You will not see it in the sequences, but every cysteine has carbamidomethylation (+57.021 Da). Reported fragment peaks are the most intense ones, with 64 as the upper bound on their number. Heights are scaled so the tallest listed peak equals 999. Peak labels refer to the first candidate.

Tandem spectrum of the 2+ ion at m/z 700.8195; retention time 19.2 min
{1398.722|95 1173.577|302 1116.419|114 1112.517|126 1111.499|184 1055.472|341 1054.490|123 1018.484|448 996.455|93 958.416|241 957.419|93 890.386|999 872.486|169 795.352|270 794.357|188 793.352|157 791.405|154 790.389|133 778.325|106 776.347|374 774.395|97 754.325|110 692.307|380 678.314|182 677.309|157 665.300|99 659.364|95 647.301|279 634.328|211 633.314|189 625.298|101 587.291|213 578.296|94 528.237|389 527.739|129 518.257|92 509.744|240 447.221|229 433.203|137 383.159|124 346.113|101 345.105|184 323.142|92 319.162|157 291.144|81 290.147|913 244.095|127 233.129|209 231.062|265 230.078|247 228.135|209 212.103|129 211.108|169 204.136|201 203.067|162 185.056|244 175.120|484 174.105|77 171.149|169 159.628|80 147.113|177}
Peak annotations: 175.120 [y1 +R] | 290.147 [y2 +D] | 518.257 [y4 +LD] | 647.301 [y5 +E] | 776.347 [y6 +E] | 890.386 [y7 +N] | 1018.484 [y8 +K] | 509.744 [y8++] | 383.159 [b4] | 625.298 [b6 +KN] | 996.455 [b9 +EEL] | 1111.499 [b10 +D] | 185.056 [a2] | 692.307 [precursor-NH3++]
Likeliest peptide: DN[-17.0265]GLKNEELDDR (very low)

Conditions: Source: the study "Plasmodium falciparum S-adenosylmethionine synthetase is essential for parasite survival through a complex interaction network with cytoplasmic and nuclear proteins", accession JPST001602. Recorded for this sample: organism: Plasmodium falciparum; strain: NF54; extract: streptavidin pull-down of biotinylated proteins; method: nanoLC-MS/MS Orbitrap Exploris 480 DDA positive mode. Protein cleavage by trypsin. Which fragmentation method? HCD.